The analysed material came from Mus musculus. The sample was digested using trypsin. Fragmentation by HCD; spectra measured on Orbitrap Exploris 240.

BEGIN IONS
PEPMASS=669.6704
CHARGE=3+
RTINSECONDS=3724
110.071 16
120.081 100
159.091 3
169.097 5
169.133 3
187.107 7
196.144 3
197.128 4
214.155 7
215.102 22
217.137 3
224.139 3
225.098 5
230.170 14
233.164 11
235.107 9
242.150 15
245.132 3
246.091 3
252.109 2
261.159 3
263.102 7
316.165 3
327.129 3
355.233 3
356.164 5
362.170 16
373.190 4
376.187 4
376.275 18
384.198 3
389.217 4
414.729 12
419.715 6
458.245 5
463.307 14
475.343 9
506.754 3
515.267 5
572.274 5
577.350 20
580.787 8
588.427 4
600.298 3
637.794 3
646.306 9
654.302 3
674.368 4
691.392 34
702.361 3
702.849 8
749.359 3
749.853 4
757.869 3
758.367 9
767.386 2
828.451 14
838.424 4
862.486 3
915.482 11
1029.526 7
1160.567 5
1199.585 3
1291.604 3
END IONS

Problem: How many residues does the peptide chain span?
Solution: The peptide has 15 residues.

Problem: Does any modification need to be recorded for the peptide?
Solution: Yes, modified as follows: a TMT 6/10/11-plex tag on K15.

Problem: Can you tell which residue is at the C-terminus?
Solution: Lysine, K.

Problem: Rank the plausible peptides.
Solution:
1. VDFLQLMMNSHNNSK[TMT6plex] [99%]

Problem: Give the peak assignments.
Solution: imm F at 120.081, y(4) at 691.392, b(2) at 215.102, y(3) at 577.350, y(1) at 376.275, imm H at 110.071, b(3) at 362.170, internal-LQ at 242.150, y(2) at 463.307, y(5) at 828.451, tag ion at 230.170, y(5)^2 at 414.729, internal-FL-CO at 233.164, y(6) at 915.482, y(11)-NH3^2 at 758.367, y(9)^2 at 646.306, internal-DF-CO at 235.107, y(8)^2 at 580.787, y(10)^2 at 702.849, a(2) at 187.107, internal-DF at 263.102, y(7) at 1029.526, internal-LQ-CO at 214.155, y(8) at 1160.567, y(6)^2 at 458.245, y(7)^2 at 515.267, y(8)-NH3^2 at 572.274, internal-SH at 225.098, y(4)-NH3 at 674.368, internal-FLQ at 389.217, internal-QLM at 373.190, internal-DFL at 376.187, y(9)-NH3^2 at 637.794, internal-LM at 245.132, internal-FL at 261.159, internal-LM-CO at 217.137, internal-LQL at 355.233, y(9) at 1291.604, y(11)-H2O^2 at 757.869, y(7)-NH3^2 at 506.754, internal-MN at 246.091, internal-HN at 252.109